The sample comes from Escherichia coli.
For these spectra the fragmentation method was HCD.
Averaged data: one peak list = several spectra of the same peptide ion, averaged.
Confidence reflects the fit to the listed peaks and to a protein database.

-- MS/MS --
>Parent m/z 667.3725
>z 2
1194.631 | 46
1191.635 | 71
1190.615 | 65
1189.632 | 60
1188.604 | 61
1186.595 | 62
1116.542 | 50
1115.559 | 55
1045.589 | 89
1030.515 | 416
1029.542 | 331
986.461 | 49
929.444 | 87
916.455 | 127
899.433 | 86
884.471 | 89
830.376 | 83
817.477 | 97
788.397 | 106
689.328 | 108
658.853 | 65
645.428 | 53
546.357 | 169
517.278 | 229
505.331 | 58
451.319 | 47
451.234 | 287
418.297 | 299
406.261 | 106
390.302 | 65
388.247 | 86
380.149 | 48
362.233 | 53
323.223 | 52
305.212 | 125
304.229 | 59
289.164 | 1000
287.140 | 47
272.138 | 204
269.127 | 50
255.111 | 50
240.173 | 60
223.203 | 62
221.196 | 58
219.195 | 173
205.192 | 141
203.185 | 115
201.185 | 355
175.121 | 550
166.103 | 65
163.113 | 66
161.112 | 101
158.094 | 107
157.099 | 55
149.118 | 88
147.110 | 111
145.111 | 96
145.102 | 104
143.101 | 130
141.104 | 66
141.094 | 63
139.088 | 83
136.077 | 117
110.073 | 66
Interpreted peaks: 175.121 = y1 +R; 289.164 = y2 +N; 517.278 = y4 +LD; 689.328 = y6 +GD; 788.397 = y7 +V; 916.455 = y8 +Q; 418.297 = b1 +[+304.2054]-L; 546.357 = b2 +Q; 645.428 = b3 +V; 817.477 = b5 +GD; 1045.589 = b7 +LD; 158.094 = y1-17; 272.138 = y2-17; 899.433 = y8-17; 390.302 = a1; 157.099 = internal-VG; 305.212 = cleaved tag
Best hit: [+304.2054]-LQVGDLDNR - 0.99
Theoretical neutral mass: 1332.7304 Da
Share of listed intensity explained: 43%
Bond coverage: 6 of 8
Residues the ladder does not order: G4-D5, L6-D7